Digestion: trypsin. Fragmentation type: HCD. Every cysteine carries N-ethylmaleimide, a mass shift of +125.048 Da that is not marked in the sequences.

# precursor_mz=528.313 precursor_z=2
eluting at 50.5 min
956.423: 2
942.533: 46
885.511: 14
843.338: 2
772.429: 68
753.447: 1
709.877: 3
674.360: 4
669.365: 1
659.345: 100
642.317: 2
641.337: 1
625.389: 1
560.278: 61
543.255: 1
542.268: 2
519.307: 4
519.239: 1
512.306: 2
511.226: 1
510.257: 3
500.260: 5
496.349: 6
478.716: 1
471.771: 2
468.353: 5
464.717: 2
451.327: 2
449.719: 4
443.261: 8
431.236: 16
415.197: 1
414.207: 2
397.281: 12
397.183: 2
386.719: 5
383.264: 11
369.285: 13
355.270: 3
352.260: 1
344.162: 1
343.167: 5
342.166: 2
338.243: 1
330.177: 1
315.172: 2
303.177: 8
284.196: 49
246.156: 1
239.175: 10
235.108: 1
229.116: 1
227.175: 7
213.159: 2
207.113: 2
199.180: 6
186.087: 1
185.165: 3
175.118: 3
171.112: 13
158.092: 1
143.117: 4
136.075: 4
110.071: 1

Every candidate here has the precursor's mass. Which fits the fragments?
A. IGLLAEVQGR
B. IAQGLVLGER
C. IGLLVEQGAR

It is C, IGLLVEQGAR.

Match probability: 99%
What each peak is:
  143.117 a2
  158.092 y1-NH3
  171.112 b2
  175.118 y1
  185.165 internal-LV-CO
  186.087 internal-QG
  199.180 internal-LL-CO
  213.159 internal-LV
  227.175 internal-LL
  229.116 internal-VE
  246.156 y2
  284.196 b3
  303.177 y3
  330.177 y6^2
  369.285 a4
  383.264 internal-GLLV
  386.719 y7^2
  397.281 b4
  414.207 y4-NH3
  431.236 y4
  443.261 y8^2
  468.353 a5
  471.771 y9^2
  496.349 b5
  519.307 precursor-H2O^2
  542.268 y5-H2O
  543.255 y5-NH3
  560.278 y5
  625.389 b6
  641.337 y6-H2O
  642.317 y6-NH3
  659.345 y6
  753.447 b7
  772.429 y7
  885.511 y8
  942.533 y9